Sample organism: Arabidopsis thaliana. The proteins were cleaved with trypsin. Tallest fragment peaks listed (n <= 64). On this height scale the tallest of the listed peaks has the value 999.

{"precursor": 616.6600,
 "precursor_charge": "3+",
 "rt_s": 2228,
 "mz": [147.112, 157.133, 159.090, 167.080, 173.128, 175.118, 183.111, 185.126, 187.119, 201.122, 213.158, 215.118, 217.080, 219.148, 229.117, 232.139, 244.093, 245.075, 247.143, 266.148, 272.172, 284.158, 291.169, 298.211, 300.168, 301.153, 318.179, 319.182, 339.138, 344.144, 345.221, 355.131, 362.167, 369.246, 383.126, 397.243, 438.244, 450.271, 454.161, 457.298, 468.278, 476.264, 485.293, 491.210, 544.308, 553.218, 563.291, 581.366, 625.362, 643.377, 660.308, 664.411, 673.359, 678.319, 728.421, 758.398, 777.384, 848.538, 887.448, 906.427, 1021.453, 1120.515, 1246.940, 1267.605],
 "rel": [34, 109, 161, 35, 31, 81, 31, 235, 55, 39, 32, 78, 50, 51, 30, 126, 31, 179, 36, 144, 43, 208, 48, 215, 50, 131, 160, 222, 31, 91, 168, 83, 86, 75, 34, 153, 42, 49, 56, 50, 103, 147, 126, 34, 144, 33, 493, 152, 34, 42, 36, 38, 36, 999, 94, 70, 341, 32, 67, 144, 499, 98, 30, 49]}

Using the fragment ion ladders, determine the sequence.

A precursor at m/z 616.6600 with charge 3+ means a neutral mass of 1846.958 Da.

y ladder as read from the C-terminus, with water plus a proton (19.018) as the base:
y1 175.118: +156.100 = R
y2 232.139: +57.021 = G
y3 345.221: +113.082 = L/I
y4 476.264: +131.043 = M
y5 563.291: +87.027 = S
y6 678.319: +115.028 = D
y7 777.384: +99.065 = V
y8 906.427: +129.043 = E
y9 1021.453: +115.026 = D
y10 1120.515: +99.062 = V
From the last y ion up to MH+: 727.45 = a gap, left open

b series, read from the N-terminus, beginning at a proton (1.007):
b2 185.126: +184.119 = a mass that would fit A + L/I
b? 468.278: +283.152 = a mass that would fit P + W
b? 581.366: +113.088 = L/I
b? 728.421: +147.055 = F

These steps get as far as <184.119><283.152>LFVDEVDSMLGR, leaving the gaps open. Any L could be I.

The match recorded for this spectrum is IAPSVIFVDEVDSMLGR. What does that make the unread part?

IA weighs 184.121, for the gap of 184.119.
PSV weighs 283.153, for the gap of 283.152.
Its calculated mass is 1846.950 Da, and the precursor gives 1846.958.

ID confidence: 0.99
Ions assigned: 157.133: a2, 175.118: y1, 185.126: b2, 201.122: int(EV-CO), 213.158: int(VI), 217.080: int(DE-CO), 219.148: int(FV-CO), 229.117: int(EV), 232.139: y2, 245.075: int(DE), 247.143: int(FV), 266.148: int(PSV-H2O), 284.158: int(PSV), 344.144: int(VDE), 345.221: y3, 362.167: int(FVD), 397.243: int(PSVI), 450.271: b5-H2O, 468.278: b5, 476.264: y4, 491.210: int(FVDE), 544.308: int(PSVIF), 563.291: y5, 581.366: b6, 643.377: int(PSVIFV), 660.308: y6-H2O, 678.319: y6, 728.421: b7, 777.384: y7, 906.427: y8, 1021.453: y9, 1120.515: y10